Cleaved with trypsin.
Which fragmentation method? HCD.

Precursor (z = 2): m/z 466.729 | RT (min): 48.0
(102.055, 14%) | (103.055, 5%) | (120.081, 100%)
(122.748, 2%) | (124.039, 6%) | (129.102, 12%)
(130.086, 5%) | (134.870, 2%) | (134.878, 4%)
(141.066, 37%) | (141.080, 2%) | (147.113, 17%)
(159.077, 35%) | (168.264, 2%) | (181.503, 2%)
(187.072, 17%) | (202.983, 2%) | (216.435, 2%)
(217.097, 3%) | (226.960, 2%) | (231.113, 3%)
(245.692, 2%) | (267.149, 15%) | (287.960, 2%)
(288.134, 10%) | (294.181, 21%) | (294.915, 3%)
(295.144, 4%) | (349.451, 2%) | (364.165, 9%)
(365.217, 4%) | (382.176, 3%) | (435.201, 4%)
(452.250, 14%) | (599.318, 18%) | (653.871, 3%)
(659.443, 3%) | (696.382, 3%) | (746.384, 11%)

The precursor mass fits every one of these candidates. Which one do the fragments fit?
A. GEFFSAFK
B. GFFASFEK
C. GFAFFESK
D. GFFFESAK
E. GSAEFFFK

GEFFSAFK (A). Number of matched b and y ions: 7 for A, 1 for B, 1 for C, 1 for D and 2 for E.

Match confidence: very high
Annotation:
m/z 102.055: imm. E
m/z 120.081: imm. F
m/z 129.102: y1-H2O
m/z 130.086: y1-NH3
m/z 147.113: y1
m/z 159.077: a2
m/z 187.072: b2
m/z 267.149: FF-CO internal
m/z 294.181: y2
m/z 295.144: FF internal
m/z 364.165: FFS-H2O internal
m/z 365.217: y3
m/z 382.176: FFS internal
m/z 452.250: y4
m/z 599.318: y5
m/z 746.384: y6